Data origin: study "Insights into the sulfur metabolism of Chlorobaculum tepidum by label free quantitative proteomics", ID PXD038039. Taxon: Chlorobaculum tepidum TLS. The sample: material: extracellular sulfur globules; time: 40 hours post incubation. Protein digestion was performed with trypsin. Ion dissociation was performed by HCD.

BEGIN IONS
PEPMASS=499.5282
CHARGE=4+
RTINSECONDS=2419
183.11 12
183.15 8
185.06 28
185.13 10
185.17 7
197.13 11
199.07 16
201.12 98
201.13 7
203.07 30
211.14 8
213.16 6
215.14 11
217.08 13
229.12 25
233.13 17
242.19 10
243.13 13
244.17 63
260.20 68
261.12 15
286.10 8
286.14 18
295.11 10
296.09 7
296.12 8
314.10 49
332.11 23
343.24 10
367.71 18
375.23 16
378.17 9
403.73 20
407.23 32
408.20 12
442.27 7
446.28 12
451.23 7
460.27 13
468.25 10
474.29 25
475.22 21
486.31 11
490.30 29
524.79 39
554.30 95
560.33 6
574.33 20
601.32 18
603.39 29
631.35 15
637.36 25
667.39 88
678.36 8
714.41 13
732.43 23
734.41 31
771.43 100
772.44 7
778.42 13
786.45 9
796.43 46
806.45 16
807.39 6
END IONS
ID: IKENLHAIEVNPYVDLK (prob. 0.99)
PTMs: none | Chemical formula: C91H147N23O27 | Precursor mass error: +0.0 ppm | Matched intensity: 25% | Observed mass: 1994.084 Da | Stretches of unproven order: I1-K2, E3-A7, L16-K17
Ion assignments:
- y2, 260.20
- y3, 375.23
- y4, 474.29
- y5, 637.36
- y6, 734.41
- y6++, 367.71
- b2, 242.19
- b7, 806.45
- b7++, 403.73
- b8++, 460.27
- b9++, 524.79
- b10++, 574.33
- b11++, 631.35
- a3, 343.24
- internal YVD, 378.17
- internal HAIE, 451.23
- internal PYVD, 475.22
Likely interfering peptide: DLGLELDPK, charge 2, m/z 500.27; its peaks: b2 229.12, y2 244.17, b3 286.14, y5 601.32, y6 714.41, y7 771.43